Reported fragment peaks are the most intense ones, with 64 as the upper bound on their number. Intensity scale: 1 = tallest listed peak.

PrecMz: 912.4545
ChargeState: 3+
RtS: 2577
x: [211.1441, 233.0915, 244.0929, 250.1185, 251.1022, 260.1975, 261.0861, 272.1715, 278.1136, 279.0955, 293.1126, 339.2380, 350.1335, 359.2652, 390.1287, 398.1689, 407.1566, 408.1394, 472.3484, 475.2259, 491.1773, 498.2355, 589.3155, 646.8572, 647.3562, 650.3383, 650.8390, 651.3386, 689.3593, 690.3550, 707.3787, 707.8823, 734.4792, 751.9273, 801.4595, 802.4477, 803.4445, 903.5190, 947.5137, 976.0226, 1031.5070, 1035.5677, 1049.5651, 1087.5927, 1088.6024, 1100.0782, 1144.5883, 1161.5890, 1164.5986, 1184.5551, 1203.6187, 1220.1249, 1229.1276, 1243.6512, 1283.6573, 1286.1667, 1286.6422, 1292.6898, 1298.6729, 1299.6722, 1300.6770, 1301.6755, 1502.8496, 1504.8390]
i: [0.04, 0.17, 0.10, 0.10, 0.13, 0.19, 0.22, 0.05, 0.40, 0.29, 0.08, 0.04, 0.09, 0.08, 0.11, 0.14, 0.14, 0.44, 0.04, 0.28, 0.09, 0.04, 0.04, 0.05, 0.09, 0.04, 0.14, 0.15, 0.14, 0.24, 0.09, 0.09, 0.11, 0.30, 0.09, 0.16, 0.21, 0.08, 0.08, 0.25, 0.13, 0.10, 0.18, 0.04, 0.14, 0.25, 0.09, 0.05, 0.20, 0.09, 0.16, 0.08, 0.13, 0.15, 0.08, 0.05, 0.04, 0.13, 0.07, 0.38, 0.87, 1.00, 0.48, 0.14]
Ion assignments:
m/z 260.20: y2
m/z 359.27: y3
m/z 472.35: y4
m/z 734.48: y6
m/z 1035.57: y9
m/z 1164.60: y10
m/z 646.86: y11²⁺
m/z 1502.85: y13
m/z 751.93: y13²⁺
m/z 801.46: y14²⁺
m/z 947.51: y16²⁺
m/z 976.02: y17²⁺
m/z 1049.57: y18²⁺
m/z 1100.08: y19²⁺
m/z 1229.13: y21²⁺
m/z 278.11: b2
m/z 407.16: b3
m/z 1220.12: y21-H2O²⁺
m/z 261.09: b2-NH3
m/z 390.13: b3-NH3
m/z 250.12: a2
m/z 339.24: internal PIK
m/z 350.13: internal GYE
m/z 647.36: y11²⁺ 13C
Sequences that fit:
#1 YNEETFGYEVPIKEEGDYVLVLK picked at isotope +1, 0.90
Modifications: none; Formula: C127H188N26O41; Monoisotopic mass: 2733.3425 Da; Share of listed intensity explained: 36%; Source protein: Malectin (MLEC, Q14165); Protein positions: 104-126; Taxon: Homo sapiens

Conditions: Sample: Homo sapiens. Experimental condition: run type: fraction series; strain: Hep3B; material: cells; health: hepatocellular carcinoma; method: Q Exactive, data-dependent LC-MS/MS; fraction: fraction 3. The spectra were recorded with HCD fragmentation.